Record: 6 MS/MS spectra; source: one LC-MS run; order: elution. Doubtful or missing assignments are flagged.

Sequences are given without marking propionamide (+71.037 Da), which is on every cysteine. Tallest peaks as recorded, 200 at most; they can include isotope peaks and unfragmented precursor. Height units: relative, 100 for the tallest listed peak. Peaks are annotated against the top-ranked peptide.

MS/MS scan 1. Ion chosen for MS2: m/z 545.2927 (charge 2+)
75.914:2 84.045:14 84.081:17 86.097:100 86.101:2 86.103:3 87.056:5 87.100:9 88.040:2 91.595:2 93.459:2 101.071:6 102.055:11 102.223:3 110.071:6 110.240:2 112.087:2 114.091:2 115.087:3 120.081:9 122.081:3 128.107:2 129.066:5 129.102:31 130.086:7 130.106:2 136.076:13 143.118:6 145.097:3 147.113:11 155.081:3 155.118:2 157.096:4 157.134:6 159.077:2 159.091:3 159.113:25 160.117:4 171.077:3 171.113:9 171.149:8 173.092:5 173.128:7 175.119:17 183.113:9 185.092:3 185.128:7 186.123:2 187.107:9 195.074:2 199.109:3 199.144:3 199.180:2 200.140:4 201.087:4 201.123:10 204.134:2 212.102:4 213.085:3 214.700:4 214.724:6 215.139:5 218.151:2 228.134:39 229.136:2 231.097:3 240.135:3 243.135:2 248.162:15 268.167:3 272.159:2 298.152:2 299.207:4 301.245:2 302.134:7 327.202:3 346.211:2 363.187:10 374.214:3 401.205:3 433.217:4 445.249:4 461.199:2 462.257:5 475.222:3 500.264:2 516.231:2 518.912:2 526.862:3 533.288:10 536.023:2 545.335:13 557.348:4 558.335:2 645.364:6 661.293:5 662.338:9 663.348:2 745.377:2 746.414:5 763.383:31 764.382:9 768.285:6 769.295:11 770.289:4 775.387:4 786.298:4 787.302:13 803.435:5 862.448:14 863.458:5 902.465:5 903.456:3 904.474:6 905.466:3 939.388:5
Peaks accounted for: 84.05: imm(E-H2O); 84.08: imm(K-NH3); 101.07: a2+; 102.06: imm(E); 129.07: b2+; 129.10: y1-H2O+; 130.09: y1-NH3+; 130.11: y1-H2O+ isotope; 147.11: y1+; 200.14: a3+; 228.13: b3+; 229.14: b3+ isotope; 248.16: y2+; 299.21: a4+; 302.13: int TEA; 327.20: b4+; 363.19: y3+; 401.21: int VTEA; 462.26: y4+; 533.29: y5+; 662.34: y6+; 745.38: y7-H2O+; 763.38: y7+; 764.38: y7+ isotope; 862.45: y8+; 863.46: y8+ isotope
Call: AGVVTEAVN(+0.98)TK (0.99)

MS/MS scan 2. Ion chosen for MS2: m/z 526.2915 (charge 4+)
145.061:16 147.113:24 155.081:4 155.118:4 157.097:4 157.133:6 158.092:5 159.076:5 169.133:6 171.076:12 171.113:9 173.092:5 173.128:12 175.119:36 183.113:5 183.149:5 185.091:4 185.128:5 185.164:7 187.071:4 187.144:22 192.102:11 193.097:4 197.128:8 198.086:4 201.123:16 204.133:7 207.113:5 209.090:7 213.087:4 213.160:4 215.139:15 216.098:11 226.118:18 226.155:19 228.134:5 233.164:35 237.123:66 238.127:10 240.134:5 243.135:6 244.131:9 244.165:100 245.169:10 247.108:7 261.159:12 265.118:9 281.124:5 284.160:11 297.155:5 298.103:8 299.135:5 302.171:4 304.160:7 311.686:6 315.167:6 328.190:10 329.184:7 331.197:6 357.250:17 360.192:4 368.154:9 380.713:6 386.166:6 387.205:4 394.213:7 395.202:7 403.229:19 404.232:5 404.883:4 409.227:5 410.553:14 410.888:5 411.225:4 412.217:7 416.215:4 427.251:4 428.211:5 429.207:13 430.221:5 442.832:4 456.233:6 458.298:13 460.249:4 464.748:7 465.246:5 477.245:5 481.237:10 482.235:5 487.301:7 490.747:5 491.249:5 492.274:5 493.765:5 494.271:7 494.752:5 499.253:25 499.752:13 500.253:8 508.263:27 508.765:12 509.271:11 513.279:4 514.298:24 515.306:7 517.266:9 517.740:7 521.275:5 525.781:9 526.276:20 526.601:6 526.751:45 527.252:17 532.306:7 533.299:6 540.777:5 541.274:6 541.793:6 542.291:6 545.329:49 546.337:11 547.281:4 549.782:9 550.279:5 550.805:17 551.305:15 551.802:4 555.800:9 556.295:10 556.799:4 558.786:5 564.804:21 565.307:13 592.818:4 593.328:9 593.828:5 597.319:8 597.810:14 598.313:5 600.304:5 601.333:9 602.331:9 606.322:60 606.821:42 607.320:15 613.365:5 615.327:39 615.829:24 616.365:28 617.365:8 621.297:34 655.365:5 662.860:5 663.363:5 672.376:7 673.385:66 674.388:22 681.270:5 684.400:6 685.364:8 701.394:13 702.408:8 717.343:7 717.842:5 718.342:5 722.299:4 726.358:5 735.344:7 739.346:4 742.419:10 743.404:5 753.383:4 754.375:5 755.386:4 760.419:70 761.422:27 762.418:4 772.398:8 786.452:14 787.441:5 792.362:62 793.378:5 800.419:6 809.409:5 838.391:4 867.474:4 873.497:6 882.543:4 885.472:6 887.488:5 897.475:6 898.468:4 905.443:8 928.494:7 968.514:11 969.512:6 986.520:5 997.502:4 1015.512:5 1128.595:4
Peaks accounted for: 145.06: int SG; 147.11: y1+; 155.08: int AT-H2O; 159.08: int AS; 173.09: int AT; 173.13: int SI-CO; 183.11: int SI-H2O; 187.14: int IT-CO; 197.13: int IT-H2O; 198.09: int TN-H2O; 201.12: int SI; 215.14: int IT; 216.10: int TN; 226.16: y2-H2O+; 240.13: b2-H2O+; 244.17: y2+; 245.17: y2+ isotope; 284.16: int SIT-H2O; 302.17: int SIT; 328.19: y7-H2O++; 329.18: b3+; 357.25: y3+; 380.71: y8++; 410.55: b11+++; 410.89: b11+++ isotope; 411.23: b11+++ 2nd isotope; 412.22: b4-H2O+; 456.23: b8-NH3++; 458.30: y4+; 464.75: b8++; 465.25: b8++ isotope; 499.25: b9-H2O++; 499.75: b9-H2O++ isotope; 500.25: b9-H2O++ 2nd isotope; 508.26: b9++; 508.77: b9++ isotope; 509.27: b9++ 2nd isotope; 545.33: y5+; 546.34: y5+ isotope; 555.80: b10-H2O++; 556.30: b10-NH3++; 556.80: b10-NH3++ isotope; 564.80: b10++; 565.31: b10++ isotope; 606.32: b11-H2O++; 606.82: b11-H2O++ isotope; 607.32: b11-H2O++ 2nd isotope; 615.33: b11++; 615.83: b11++ isotope; 616.37: y6+; 617.37: y6+ isotope; 662.86: b12-H2O++; 663.36: b12-NH3++; 672.38: b6+; 673.39: y7+; 674.39: y7+ isotope; 742.42: y8-H2O+; 760.42: y8+; 761.42: y8+ isotope; 800.42: b7+; 873.50: y9+; 887.49: y17++; 928.49: b8+; 997.50: b9-H2O+; 1015.51: b9+; 1128.60: b10+
Call: D(+14.02)KATNKQQSITISGASTLPK (0.40); DKATNK(+14.02)QQSITISGASTLPK (0.30); DK(+14.02)ATNKQQSITISGASTLPK (0.15); something unlisted (0.15)
The site of the modification is ambiguous.

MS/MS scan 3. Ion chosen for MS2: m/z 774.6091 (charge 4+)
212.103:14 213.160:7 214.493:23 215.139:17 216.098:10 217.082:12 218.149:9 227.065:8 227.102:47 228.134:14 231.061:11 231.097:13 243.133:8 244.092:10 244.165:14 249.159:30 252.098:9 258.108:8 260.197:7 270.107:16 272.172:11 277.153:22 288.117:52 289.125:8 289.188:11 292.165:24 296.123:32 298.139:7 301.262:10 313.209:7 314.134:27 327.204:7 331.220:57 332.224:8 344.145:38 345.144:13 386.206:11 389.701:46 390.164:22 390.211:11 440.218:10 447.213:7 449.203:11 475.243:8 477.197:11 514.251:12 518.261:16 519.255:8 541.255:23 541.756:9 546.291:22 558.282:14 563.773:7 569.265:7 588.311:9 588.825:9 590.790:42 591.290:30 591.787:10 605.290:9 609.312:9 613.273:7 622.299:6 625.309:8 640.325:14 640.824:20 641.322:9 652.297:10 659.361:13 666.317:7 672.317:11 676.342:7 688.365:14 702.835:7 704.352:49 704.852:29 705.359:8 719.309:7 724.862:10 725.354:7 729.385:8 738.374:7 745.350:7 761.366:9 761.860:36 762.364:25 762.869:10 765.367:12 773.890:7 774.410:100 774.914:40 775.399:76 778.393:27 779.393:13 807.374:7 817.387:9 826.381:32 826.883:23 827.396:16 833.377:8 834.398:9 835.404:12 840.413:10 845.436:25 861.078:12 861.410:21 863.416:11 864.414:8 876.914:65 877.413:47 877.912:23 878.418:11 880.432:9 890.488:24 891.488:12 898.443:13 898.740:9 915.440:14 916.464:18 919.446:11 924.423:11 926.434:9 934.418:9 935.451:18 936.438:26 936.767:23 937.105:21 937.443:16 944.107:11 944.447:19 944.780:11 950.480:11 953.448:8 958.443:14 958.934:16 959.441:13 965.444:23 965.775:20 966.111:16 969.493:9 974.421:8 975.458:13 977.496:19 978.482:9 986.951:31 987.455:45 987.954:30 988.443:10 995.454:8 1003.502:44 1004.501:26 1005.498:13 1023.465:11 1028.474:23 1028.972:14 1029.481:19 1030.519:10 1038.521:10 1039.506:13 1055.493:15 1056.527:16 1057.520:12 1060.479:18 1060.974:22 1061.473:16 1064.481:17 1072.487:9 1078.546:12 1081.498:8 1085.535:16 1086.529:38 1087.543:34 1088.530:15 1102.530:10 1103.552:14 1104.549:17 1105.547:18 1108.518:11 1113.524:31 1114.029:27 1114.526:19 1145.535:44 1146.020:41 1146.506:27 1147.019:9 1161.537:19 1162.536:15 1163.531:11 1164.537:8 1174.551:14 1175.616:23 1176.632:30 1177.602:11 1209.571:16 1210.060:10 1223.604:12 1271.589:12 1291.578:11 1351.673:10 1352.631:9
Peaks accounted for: 217.08: b2+; 243.13: y4-H2O++; 296.12: int ESP-H2O; 313.21: y2-H2O+; 314.13: int ESP; 327.20: int QVV; 331.22: y2+; 332.22: y2+ isotope; 389.70: y6++; 390.16: int PEY; 447.21: y7++; 477.20: int SPEY; 518.26: int PEYK; 541.26: y9++; 541.76: y9++ isotope; 590.79: y10++; 591.29: y10++ isotope; 591.79: y10++ 2nd isotope; 640.33: y11++; 640.82: y11++ isotope; 641.32: y11++ 2nd isotope; 688.37: int PEYKGI; 704.35: y12++; 704.85: y12++ isotope; 705.36: y12++ 2nd isotope; 761.37: y6-NH3+; 761.86: y13++; 762.36: y13++ isotope; 762.87: y13++ 2nd isotope; 778.39: y6+; 779.39: y6+ isotope; 817.39: y14-H2O++; 826.38: y14++; 826.88: y14++ isotope; 876.91: y15++; 877.41: y15++ isotope; 877.91: y15++ 2nd isotope; 878.42: y15++ 3rd isotope; 958.44: y16++; 986.95: y17++; 987.46: y17++ isotope; 987.95: y17++ 2nd isotope; 1064.48: y9-NH3+; 1081.50: y9+
Call: SESPEYKGIMGYTEDQVVSTDFQGDRR isolated at M+1 (0.90)

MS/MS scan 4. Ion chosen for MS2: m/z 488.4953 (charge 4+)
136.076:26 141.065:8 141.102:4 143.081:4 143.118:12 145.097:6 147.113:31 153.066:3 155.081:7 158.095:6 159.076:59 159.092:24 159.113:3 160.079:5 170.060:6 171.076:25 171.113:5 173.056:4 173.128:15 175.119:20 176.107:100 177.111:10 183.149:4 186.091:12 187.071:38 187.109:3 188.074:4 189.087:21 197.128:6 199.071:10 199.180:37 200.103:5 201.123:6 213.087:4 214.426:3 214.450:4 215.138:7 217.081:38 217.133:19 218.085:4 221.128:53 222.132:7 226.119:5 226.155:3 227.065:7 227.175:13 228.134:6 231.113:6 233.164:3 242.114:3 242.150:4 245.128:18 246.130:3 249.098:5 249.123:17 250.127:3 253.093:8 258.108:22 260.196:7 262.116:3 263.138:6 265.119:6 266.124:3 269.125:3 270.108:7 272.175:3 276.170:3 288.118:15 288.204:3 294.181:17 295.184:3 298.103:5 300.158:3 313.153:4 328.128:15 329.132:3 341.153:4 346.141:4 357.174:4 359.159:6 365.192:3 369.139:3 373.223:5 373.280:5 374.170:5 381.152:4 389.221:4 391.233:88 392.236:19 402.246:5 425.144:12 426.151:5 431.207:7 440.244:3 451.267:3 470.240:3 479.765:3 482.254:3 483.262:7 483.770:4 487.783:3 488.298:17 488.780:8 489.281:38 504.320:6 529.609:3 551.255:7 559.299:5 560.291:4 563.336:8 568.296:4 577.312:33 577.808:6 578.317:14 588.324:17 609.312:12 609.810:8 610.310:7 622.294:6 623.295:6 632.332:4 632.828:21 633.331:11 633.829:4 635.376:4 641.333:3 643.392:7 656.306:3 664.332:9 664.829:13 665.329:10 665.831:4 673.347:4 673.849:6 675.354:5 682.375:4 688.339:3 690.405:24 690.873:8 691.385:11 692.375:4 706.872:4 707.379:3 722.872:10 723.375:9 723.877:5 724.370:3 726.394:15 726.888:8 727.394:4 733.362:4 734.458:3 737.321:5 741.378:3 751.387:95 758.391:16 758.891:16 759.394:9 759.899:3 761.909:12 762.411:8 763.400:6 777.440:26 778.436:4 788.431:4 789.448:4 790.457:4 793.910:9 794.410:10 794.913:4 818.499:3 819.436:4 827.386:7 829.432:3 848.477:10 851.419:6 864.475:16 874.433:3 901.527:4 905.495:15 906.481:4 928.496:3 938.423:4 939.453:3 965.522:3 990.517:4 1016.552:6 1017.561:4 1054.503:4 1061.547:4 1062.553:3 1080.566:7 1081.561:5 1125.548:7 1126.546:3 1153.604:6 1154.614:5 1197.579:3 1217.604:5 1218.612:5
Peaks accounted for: 147.11: y1+; 159.09: imm(W); 221.13: a2+; 222.13: a2+ isotope; 231.11: b2-H2O+; 242.15: int AAV; 249.12: b2+; 250.13: b2+ isotope; 258.11: int DAA; 270.11: int TDA-H2O; 276.17: y2-H2O+; 288.12: int TDA; 294.18: y2+; 295.18: y2+ isotope; 346.14: b3-H2O+; 357.17: int DAAV; 365.19: int VQH; 373.22: y3-H2O+; 381.15: int QHD; 389.22: int M(+15.99)KL; 391.23: y3+; 392.24: y3+ isotope; 431.21: int WPF; 451.27: y7-CH4SO++; 482.25: y11+++; 483.26: y7++; 529.61: y13+++; 559.30: y4-H2O+; 560.29: y4-NH3+; 577.31: y4+; 578.32: y4+ isotope; 609.31: y9++; 609.81: y9++ isotope; 610.31: y9++ 2nd isotope; 664.33: y10-H2O++; 664.83: y10-NH3++; 665.33: y10-NH3++ isotope; 665.83: y10-NH3++ 2nd isotope; 690.87: y11-CH4SO++; 722.87: y11++; 723.38: y11++ isotope; 723.88: y11++ 2nd isotope; 726.39: y12-CH4SO++; 758.39: y12++; 758.89: y12++ isotope; 759.39: y12++ 2nd isotope; 759.90: y12++ 3rd isotope; 761.91: y13-CH4SO++; 762.41: y13-CH4SO++ isotope; 793.91: y13++; 794.41: y13++ isotope; 794.91: y13++ 2nd isotope; 818.50: y6+; 851.42: y14++; 901.53: y7-CH4SO+; 965.52: y7+; 1016.55: y8-CH4SO+; 1017.56: y8-CH4SO+ isotope; 1217.60: y9+; 1218.61: y9+ isotope
Call: FTDAAVQHDM(+15.99)KLWPFK isolated at M+1 (0.98)

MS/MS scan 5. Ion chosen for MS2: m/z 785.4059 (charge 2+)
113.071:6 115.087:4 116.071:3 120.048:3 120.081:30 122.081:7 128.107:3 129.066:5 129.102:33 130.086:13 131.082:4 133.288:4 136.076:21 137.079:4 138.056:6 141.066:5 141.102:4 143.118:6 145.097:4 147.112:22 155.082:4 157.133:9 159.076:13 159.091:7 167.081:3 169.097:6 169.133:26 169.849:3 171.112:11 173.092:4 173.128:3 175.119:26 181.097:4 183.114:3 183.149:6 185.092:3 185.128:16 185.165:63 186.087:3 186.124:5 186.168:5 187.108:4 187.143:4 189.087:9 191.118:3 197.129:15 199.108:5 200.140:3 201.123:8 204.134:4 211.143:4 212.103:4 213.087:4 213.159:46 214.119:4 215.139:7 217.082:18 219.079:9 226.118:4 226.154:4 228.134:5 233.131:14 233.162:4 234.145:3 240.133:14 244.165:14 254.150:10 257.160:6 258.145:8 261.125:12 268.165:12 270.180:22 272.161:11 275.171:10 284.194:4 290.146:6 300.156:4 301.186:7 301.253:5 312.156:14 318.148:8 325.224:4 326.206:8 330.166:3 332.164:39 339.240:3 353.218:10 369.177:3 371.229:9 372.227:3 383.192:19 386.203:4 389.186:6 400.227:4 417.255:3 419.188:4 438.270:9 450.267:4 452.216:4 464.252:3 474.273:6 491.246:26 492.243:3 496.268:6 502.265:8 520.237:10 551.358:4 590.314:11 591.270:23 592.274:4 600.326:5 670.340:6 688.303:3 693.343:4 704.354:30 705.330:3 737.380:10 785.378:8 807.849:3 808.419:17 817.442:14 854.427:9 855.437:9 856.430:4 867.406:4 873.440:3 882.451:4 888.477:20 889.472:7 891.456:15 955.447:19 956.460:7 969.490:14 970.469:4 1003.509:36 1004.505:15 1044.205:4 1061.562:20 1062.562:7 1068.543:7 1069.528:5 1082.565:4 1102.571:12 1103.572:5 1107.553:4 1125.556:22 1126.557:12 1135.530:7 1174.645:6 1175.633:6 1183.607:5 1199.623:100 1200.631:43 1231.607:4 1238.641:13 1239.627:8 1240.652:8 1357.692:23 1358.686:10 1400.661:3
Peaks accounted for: 120.08: imm(F); 129.10: y1-H2O+; 130.09: y1-NH3+; 147.11: y1+; 157.13: a2+; 185.13: b2+; 257.16: y2-H2O+; 258.15: y2-NH3+; 268.17: b3-CH4SO+; 275.17: y2+; 332.16: b3+; 386.20: y3-H2O+; 438.27: b5-CH4SO+; 474.27: a5+; 502.27: b5+; 693.34: y12++; 704.35: y6-NH3+; 955.45: y8+; 1068.54: y9+; 1107.55: y10-H2O+; 1125.56: y10+; 1126.56: y10+ isotope; 1238.64: y11+
Call: LAM(+15.99)LGIM(+31.99)AFVAEQK (0.85); something unlisted (0.15)

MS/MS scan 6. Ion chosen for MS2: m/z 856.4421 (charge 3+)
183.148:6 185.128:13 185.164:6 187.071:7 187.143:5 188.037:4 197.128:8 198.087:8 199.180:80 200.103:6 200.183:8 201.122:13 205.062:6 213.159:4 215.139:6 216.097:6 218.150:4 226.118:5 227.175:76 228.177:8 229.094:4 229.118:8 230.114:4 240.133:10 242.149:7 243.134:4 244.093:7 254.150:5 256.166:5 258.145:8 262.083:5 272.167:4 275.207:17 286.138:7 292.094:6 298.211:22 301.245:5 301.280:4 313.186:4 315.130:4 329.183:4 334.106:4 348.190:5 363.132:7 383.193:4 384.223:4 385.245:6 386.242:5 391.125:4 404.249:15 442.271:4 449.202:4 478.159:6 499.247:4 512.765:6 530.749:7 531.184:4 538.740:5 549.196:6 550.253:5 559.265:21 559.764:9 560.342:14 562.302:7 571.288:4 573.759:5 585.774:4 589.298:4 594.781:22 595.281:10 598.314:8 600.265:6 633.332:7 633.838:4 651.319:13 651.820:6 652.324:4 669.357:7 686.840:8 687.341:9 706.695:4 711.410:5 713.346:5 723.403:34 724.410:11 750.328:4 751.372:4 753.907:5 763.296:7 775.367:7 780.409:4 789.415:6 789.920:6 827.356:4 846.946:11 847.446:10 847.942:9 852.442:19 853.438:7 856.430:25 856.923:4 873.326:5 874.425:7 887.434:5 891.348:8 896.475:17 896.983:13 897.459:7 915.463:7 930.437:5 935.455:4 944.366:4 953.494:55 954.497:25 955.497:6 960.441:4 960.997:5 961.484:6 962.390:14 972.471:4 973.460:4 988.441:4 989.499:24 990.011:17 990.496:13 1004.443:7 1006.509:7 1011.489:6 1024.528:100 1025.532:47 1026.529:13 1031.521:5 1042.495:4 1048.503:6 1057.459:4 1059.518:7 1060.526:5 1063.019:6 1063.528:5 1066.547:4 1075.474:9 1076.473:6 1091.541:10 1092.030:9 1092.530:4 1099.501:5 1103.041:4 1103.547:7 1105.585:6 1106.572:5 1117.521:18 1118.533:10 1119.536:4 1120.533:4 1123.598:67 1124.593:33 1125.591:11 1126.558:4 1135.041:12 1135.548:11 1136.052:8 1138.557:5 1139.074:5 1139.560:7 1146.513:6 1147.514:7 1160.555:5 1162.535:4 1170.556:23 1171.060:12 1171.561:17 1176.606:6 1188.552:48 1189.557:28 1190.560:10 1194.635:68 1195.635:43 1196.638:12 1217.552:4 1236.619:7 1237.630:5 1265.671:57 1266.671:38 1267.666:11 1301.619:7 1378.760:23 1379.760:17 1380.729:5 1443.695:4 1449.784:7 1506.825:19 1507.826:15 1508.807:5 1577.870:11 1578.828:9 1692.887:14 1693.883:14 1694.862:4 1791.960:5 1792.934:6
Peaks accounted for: 185.13: int LA; 187.07: int GE; 198.09: int ASG-H2O; 199.18: a2+; 200.18: a2+ isotope; 201.12: int EV-CO; 216.10: int ASG; 227.18: b2+; 228.18: b2+ isotope; 229.12: int EV; 240.13: int EK-H2O; 242.15: int AAV; 256.17: int AAL; 258.15: int EK; 275.21: y2+; 286.14: int GEV; 298.21: b3+; 313.19: int AAVA; 329.18: int LASG; 385.25: b4+; 386.24: y3-H2O+; 404.25: y3+; 442.27: b5+; 449.20: int EYGV; 512.77: y9++; 560.34: y5+; 562.30: y10++; 633.33: y12++; 633.84: y12++ isotope; 723.40: y6+; 724.41: y6+ isotope; 852.44: y7+; 853.44: y7+ isotope; 953.49: y8+; 954.50: y8+ isotope; 955.50: y8+ 2nd isotope; 973.46: b10+; 1006.51: y9-H2O+; 1024.53: y9+; 1025.53: y9+ isotope; 1026.53: y9+ 2nd isotope; 1105.59: y10-H2O+; 1106.57: y10-NH3+; 1123.60: y10+; 1124.59: y10+ isotope; 1125.59: y10+ 2nd isotope; 1194.64: y11+; 1195.64: y11+ isotope; 1196.64: y11+ 2nd isotope; 1265.67: y12+; 1266.67: y12+ isotope; 1267.67: y12+ 2nd isotope; 1378.76: y13+; 1379.76: y13+ isotope; 1449.78: y14+; 1694.86: b19-H2O+
Call: LLASGMGEVDAAALAAVATEYGVEKK isolated at M+3 (0.90)

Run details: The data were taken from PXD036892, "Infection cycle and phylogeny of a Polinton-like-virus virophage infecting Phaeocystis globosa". Sample conditions: method: Q Exactive HF. For digestion, trypsin was used. Tandem mass spectra were obtained by HCD.